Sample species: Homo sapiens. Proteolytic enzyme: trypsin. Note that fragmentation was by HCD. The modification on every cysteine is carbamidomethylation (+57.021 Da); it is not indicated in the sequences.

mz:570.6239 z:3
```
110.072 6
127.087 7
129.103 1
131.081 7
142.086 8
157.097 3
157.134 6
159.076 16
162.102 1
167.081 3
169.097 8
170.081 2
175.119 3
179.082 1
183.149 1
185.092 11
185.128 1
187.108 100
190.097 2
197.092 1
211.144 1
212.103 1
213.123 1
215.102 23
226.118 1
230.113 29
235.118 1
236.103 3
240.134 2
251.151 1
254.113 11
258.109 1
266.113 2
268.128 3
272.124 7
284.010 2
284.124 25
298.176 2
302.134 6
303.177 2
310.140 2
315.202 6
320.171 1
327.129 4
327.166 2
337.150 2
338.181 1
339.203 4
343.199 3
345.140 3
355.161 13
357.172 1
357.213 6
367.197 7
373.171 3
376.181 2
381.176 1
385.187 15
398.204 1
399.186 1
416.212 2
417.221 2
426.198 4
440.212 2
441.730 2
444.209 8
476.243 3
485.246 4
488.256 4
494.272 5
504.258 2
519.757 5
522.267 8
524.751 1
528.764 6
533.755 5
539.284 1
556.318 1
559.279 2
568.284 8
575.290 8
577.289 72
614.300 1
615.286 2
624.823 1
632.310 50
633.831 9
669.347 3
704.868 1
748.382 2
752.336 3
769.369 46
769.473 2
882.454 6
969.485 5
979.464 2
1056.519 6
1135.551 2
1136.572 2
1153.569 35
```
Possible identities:
* N(deam)VSAAIPSSIHGSANQR [99%]
Molecular formula: C70H116N24O26
Mass error: +0.4 ppm
Explained intensity: 84%
Backbone bonds with an ion: 15 of 16
Protein match: V-set and transmembrane domain-containing protein 2A (VSTM2A, Q8TAG5)
Location: 175-191
Observed mass: 1708.850 Da
Fragment ions: 175.119 (y1), 303.177 (y2), 417.221 (y3), 488.256 (y4), 575.290 (y5), 632.310 (y6), 769.369 (y7), 385.187 (y7^2), 882.454 (y8), 441.730 (y8^2), 969.485 (y9), 485.246 (y9^2), 1056.519 (y10), 528.764 (y10^2), 1153.569 (y11), 577.289 (y11^2), 633.831 (y12^2), 669.347 (y13^2), 704.868 (y14^2), 748.382 (y15^2), 215.102 (b2), 302.134 (b3), 373.171 (b4), 444.209 (b5), 614.300 (y6-H2O), 615.286 (y6-NH3), 752.336 (y7-NH3), 376.181 (y7-H2O^2), 476.243 (y9-H2O^2), 519.757 (y10-H2O^2), 1135.551 (y11-H2O), 624.823 (y12-H2O^2), 197.092 (b2-H2O), 284.124 (b3-H2O), 355.161 (b4-H2O), 426.198 (b5-H2O), 539.284 (b6-H2O), 187.108 (a2), 416.212 (a5), 131.081 (SA-CO internal), 157.097 (PS-CO internal), 157.134 (AI-CO internal), 159.076 (SA internal), 167.081 (PS-H2O internal), 183.149 (IP-CO internal), 185.092 (PS internal), 185.128 (AI internal), 211.144 (IP internal), 212.103 (SAA-H2O internal), 230.113 (SAA internal), 251.151 (IH internal), 254.113 (PSS-H2O internal), 272.124 (PSS internal), 298.176 (IPS internal), 320.171 (SIH-H2O internal), 338.181 (SIH internal), 343.199 (SAAI internal), 522.267 (PSSIH internal), 110.072 (H immonium)